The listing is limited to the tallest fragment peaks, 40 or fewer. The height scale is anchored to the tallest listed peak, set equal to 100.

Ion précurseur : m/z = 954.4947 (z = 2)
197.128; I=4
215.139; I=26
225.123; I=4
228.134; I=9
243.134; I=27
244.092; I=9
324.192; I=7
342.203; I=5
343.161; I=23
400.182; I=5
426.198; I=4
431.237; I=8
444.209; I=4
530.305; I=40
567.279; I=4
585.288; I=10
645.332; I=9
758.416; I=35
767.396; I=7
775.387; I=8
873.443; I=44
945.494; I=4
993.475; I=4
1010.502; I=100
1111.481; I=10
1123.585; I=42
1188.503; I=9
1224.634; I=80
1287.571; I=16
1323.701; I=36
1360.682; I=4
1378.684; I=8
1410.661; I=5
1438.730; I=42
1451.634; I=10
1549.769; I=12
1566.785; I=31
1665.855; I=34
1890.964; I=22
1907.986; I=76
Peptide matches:
1. EIVQDVTLHDLDVANAR	99%
Molecular formula: C81H134N24O29 | Calculated monoisotopic mass: 1906.9749 Da | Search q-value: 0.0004 | Protein: RuvB-like protein 1 (RVB1, Q03940) | Species: Saccharomyces cerevisiae
Ions assigned:
* 215.14 = a2
* 225.12 = b2-H2O
* 228.13 = internal VQ
* 243.13 = b2
* 244.09 = internal QD
* 324.19 = b3-H2O
* 342.20 = b3
* 343.16 = internal VQD
* 400.18 = internal DVAN
* 431.24 = y4
* 444.21 = internal QDVT
* 530.31 = y5
* 567.28 = b5-H2O
* 585.29 = b5
* 645.33 = y6
* 758.42 = y7
* 767.40 = b7-H2O
* 775.39 = y14-NH3++
* 873.44 = y8
* 945.49 = precursor-H2O++
* 993.48 = y9-NH3
* 1010.50 = y9
* 1123.59 = y10
* 1224.63 = y11
* 1323.70 = y12
* 1360.68 = b12-H2O
* 1378.68 = b12
* 1438.73 = y13
* 1549.77 = y14-NH3
* 1566.79 = y14
* 1665.86 = y15
* 1907.99 = precursor

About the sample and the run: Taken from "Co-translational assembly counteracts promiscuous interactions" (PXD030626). The material is from Saccharomyces cerevisiae. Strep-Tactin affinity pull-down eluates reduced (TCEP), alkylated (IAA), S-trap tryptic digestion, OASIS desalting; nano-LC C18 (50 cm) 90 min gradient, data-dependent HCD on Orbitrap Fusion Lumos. Experimental condition: material: affinity pull-down eluate. Digested with trypsin. The instrument was Orbitrap Fusion Lumos. Multiply charged fragments may be listed at their singly charged m/z, since the data were charge-deconvoluted.